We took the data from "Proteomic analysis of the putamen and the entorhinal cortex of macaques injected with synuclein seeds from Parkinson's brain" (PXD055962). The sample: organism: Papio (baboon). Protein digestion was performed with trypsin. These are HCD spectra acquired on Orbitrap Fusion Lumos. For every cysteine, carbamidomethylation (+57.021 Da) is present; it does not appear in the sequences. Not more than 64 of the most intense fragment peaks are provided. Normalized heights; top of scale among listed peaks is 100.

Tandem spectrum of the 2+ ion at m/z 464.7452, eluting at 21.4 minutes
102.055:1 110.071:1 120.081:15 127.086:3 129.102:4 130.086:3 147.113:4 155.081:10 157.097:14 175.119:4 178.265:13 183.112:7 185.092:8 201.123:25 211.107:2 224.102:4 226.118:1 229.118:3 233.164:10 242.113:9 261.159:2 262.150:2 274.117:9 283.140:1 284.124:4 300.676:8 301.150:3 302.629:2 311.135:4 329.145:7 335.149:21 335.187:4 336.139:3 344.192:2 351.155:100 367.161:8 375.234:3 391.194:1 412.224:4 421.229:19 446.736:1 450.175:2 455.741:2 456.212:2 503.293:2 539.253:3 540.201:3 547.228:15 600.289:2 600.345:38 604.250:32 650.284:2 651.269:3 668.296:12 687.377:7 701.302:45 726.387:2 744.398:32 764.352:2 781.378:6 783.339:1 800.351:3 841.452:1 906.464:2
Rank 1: SPGSPQLSR
Certainty: 0.99
Chemical formula: C38H65N13O14 | Calculated monoisotopic mass: 927.4774 Da | Mass error: -1.7 ppm | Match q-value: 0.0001 | Protein match: Synapsin III (SYN3, A9CB45) | Protein positions: 481-489
Peak labels:
175.12 y1
262.15 y2
375.23 y3
503.29 y4
600.35 y5
300.68 y5++
687.38 y6
344.19 y6++
744.40 y7
841.45 y8
421.23 y8++
185.09 b2
242.11 b3
329.15 b4
335.19 y6-H2O++
726.39 y7-H2O
412.22 y8-H2O++
224.10 b3-H2O
311.14 b4-H2O
157.10 a2
301.15 a4
455.74 precursor-H2O++
Probable co-eluting peptide: EVPGPDCR, 2+, precursor 465.21. Ions: b2 229.12, y2 335.15, y3 450.18, y4 547.23, y5 604.25, y6 701.30